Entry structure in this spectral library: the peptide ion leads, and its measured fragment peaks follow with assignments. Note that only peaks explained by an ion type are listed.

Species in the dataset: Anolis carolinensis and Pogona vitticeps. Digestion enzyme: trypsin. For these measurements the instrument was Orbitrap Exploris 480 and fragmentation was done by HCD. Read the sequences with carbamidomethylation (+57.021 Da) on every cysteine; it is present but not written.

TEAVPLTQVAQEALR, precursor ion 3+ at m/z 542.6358
175.120	34	y(1)
231.097	34	b(2)
302.136	27	b(3)
359.242	17	y(3)
401.205	22	b(4)
488.286	15	y(4)
616.346	42	y(5)
670.362	16	y(6)-NH3
687.382	100	y(6)
786.444	51	y(7)
914.514	18	y(8)
Match probability: 99%

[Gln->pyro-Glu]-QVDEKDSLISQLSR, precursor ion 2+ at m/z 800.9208
175.119	9	y(1)
183.113	5	a(2)
211.108	5	b(2)
245.078	11	internal-DE
262.152	12	y(2)
326.136	12	b(3)
375.236	10	y(3)
503.294	11	y(4)
573.294	5	y(5)-NH3
573.831	32	y(10)++
590.328	67	y(5)
629.346	12	y(11)-H2O++
638.352	30	y(11)++
680.291	10	b(6)-H2O
695.861	8	y(12)++
698.299	31	b(6)
703.411	49	y(6)
767.327	5	b(7)-H2O
785.329	11	b(7)
791.911	25	prec-H2O++
792.403	13	prec-NH3++
816.499	25	y(7)
870.426	5	a(8)
898.413	9	b(8)
903.529	61	y(8)
1000.542	6	y(9)-H2O
1011.501	4	b(9)
1018.556	100	y(9)
1146.650	18	y(10)
Match probability: 99%

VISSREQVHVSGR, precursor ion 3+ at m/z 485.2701
110.072	11	imm. H
175.120	3	y(1)
185.166	29	a(2)
213.161	5	b(2)
278.155	7	y(5)++
319.174	10	y(3)
418.243	11	y(4)
452.248	5	y(12)+++
452.582	6	y(12)+++ isotope
479.267	2	prec-H2O+++
518.784	2	b(9)++
555.300	8	y(5)
612.321	6	y(11)-H2O++
612.811	9	y(11)-NH3++
621.323	100	y(11)++
668.861	3	y(12)-H2O++
677.864	40	y(12)++
772.433	2	a(7)
800.426	4	b(7)
871.502	4	a(8)
899.495	6	b(8)
911.470	1	y(8)
Match probability: 99%

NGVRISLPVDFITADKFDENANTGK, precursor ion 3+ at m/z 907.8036
120.081	60	imm. F
129.103	39	y(1)-H2O
147.113	13	y(1)
204.135	24	y(2)
305.183	30	y(3)
312.158	31	internal-PVD
526.300	41	b(10)++
562.272	24	y(10)++
599.840	14	b(11)++
655.312	11	y(12)++
705.829	13	y(13)++
706.907	12	b(13)++
733.352	11	y(7)
740.443	68	b(7)
835.908	18	y(15)++
848.383	23	y(8)
901.794	19	prec-H2O+++
902.129	41	prec-NH3+++
936.570	20	b(9)
937.528	16	b(17)++
995.028	13	b(18)++
995.453	41	y(9)
1051.592	100	b(10)
1123.540	20	y(10)
1152.101	11	b(21)++
1198.660	55	b(11)
1238.572	26	y(11)
1309.602	24	y(12)
1311.738	14	b(12)
1410.663	43	y(13)
1598.866	18	b(15)
Match probability: 99%